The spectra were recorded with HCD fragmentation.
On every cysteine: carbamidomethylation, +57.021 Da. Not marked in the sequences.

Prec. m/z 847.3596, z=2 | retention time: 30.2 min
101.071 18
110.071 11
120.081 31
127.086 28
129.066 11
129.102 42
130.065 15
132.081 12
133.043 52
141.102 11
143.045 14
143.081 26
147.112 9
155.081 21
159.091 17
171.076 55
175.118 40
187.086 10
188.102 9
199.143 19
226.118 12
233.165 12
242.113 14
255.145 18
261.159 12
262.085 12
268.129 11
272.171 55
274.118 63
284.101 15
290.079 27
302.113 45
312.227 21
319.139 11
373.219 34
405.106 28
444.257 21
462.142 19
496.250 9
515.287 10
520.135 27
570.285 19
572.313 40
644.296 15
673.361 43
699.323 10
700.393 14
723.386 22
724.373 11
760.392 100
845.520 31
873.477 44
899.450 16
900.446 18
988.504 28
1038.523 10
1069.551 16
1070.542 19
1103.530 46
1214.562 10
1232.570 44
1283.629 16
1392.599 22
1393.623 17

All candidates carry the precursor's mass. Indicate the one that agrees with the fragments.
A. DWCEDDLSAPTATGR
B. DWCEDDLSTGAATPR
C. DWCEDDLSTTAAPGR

B = DWCEDDLSTGAATPR.

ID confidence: very high, 99%
Peaks accounted for: y8 at 760.392, a2 at 274.118, y2 at 272.171, imm C(cam) at 133.043, y11 at 1103.530, b2 at 302.113, y12 at 1232.570, y9 at 873.477, y7 at 673.361, y1 at 175.118, y6 at 572.313, y3 at 373.219, y10 at 988.504, internal CED at 405.106, internal CE at 290.079, internal CEDD at 520.135, internal AA at 143.081, y13 at 1392.599, y4 at 444.257, b3 at 462.142, internal GA-CO at 101.071, y2-NH3 at 255.145, imm W at 159.091, b2-H2O at 284.101, internal CE-CO at 262.085, internal GA at 129.066, y5 at 515.287, y12-H2O at 1214.562